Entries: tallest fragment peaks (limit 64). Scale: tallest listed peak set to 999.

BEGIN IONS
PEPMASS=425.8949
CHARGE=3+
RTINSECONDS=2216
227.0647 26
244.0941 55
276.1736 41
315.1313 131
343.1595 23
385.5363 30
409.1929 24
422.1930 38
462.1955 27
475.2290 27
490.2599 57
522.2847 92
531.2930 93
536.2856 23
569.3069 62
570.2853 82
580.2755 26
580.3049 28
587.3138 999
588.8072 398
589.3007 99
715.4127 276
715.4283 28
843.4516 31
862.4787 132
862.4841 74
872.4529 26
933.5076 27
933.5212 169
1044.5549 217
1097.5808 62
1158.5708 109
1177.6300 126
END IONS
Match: VDQAFKPSVER [0.99]
Modified residues: none
Precursor mass error: +0.8 ppm
Backbone bonds with an ion: 7 of 10
Stretches of unproven order: S8-R11
What each peak is: 244.0941 = internal-DQ | 276.1736 = internal-FK | 315.1313 = internal-DQA | 343.1595 = b3 | 490.2599 = y4 | 522.2847 = y9-18^2+ | 531.2930 = y9^2+ | 569.3069 = y5-18 | 570.2853 = y5-17 | 587.3138 = y5 | 588.8072 = y10^2+ | 715.4127 = y6 | 862.4787 = y7 | 933.5212 = y8 | 1044.5549 = y9-17 | 1158.5708 = y10-18

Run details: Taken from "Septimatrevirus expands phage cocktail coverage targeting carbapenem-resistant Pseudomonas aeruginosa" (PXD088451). Enzyme: trypsin. Acquisition was done on timsTOF HT.